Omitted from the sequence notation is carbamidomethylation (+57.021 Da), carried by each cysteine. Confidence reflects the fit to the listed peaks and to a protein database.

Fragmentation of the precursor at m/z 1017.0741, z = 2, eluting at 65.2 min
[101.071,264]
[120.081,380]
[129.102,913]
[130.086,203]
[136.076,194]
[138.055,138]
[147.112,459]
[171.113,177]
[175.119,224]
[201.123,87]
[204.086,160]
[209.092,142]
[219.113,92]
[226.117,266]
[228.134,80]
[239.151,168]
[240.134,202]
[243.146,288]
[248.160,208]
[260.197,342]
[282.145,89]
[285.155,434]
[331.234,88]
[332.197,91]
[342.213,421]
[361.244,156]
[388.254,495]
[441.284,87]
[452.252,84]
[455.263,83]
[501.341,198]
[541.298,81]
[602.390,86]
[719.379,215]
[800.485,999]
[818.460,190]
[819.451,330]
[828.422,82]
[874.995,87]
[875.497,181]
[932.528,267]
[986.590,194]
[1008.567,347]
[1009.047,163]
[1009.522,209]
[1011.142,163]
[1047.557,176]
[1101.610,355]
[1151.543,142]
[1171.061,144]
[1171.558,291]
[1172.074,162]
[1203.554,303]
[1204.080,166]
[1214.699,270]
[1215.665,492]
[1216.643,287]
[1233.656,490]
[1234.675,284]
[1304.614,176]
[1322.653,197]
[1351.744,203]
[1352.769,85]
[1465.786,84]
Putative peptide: AVNLGLNHLDSVPTTLGALK (very strong)
Theoretical neutral mass: 2032.1317 Da
Precursor mass error: +1.0 ppm
Precursor neutral mass: 2032.134 Da
Order taken from the database: A1-V2, S11-V12, P13-T14
Fragment matches:
129.102: y1-18
130.086: y1-17
147.112: y1
171.113: b2
228.134: internal NL
260.197: y2
285.155: b3
331.234: y3
388.254: y4
455.263: b5
501.341: y5
541.298: internal PTTLGA
602.390: y6
800.485: y8
818.460: y16^2
819.451: b8
874.995: y17^2
875.497: y17^2 M+1
932.528: b9
986.590: y10
1008.567: precursor-17^2
1047.557: b10
1101.610: y11
1214.699: y12
1215.665: b12-18
1216.643: b12-17
1233.656: b12
1351.744: y13
1465.786: y14

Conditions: Organism: Homo sapiens. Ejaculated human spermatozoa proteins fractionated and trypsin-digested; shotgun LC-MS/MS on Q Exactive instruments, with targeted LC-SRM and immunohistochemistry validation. Experimental condition: material: ejaculated spermatozoa. Proteolysis: trypsin. Tandem mass spectra were obtained by HCD.